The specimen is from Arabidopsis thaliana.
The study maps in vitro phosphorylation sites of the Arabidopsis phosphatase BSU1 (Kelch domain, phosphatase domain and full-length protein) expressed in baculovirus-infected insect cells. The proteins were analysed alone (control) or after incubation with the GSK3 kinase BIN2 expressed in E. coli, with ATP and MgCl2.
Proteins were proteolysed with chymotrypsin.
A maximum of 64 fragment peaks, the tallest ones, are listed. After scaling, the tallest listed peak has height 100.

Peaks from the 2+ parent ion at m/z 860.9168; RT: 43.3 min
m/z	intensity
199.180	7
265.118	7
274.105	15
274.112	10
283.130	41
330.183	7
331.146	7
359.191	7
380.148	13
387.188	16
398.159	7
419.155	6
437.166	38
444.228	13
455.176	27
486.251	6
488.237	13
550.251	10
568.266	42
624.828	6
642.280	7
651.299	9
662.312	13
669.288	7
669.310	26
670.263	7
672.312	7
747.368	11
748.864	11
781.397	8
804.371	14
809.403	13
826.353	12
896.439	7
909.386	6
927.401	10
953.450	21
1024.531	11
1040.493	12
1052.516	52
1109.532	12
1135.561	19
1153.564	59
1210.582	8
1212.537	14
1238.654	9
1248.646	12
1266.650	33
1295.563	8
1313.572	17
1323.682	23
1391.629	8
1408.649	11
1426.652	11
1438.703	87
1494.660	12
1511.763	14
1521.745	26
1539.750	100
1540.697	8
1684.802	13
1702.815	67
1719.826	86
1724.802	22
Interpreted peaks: 283.130 (y2 +TY), 398.159 (y3 +D), 455.176 (y4 +G), 568.266 (y5 +L), 669.310 (y6 +T), 1391.629 (y14), 1494.660 (y15 +C), 804.371 (y16^2 +L), 330.183 (b3 +LLC), 444.228 (b5 +GG), 809.403 (b8 +IDH), 896.439 (b9 +S), 953.450 (b10 +G), 1052.516 (b11 +V), 1153.564 (b12 +T), 1266.650 (b13 +L), 1323.682 (b14 +G), 1438.703 (b15 +D), 1539.750 (b16 +T), 265.118 (y2-H2O), 380.148 (y3-H2O), 437.166 (y4-H2O), 550.251 (y5-H2O), 651.299 (y6-H2O), 1135.561 (b12-H2O), 1248.646 (b13-H2O), 624.828 (b13-H2O^2), 1521.745 (b16-H2O), 199.180 (a2), 1024.531 (a11), 1238.654 (a13), 1511.763 (a16), 274.105 (int GDT), 331.146 (int LCGG), 387.188 (int TLGD)
Match: LLCGGIDHSGVTLGDTY
Confidence: high
Chemical formula: C74H117N19O26S; Backbone bonds with an ion: 13 of 16; Measured neutral mass: 1719.819 Da; Order taken from the database: I6-H8